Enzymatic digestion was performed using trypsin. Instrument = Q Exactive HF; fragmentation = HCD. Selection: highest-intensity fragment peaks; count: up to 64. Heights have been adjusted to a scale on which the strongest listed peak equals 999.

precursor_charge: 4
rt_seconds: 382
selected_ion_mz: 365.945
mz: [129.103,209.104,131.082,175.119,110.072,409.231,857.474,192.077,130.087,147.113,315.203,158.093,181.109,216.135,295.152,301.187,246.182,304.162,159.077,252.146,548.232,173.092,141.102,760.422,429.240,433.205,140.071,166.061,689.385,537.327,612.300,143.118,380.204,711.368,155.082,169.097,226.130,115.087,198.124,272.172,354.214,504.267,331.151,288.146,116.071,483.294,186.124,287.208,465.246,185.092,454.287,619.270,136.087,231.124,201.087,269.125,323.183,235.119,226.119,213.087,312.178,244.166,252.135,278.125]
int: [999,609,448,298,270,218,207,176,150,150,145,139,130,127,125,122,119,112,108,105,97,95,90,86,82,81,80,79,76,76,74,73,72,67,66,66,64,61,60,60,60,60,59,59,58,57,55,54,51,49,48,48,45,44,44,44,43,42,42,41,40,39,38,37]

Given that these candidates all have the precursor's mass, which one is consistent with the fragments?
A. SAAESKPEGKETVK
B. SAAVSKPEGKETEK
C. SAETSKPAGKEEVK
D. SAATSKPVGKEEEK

Candidate C.

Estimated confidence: confident, 99%
Interpreted peaks:
mz,ion
129.103,y1-18
131.082,a2
857.474,y8
130.087,y1-17
147.113,y1
246.182,y2
159.077,b2
760.422,y7
429.240,y8(2+)
689.385,y6
612.300,internal PAGKEE
354.214,internal KPAG
504.267,y4
226.119,internal PAG
Looks chimeric with: KHGGPADEER (3+), giving y1 175.119, y2 304.162, b3 323.183, b4 380.204, y3 433.205, y4 548.232, y5 619.270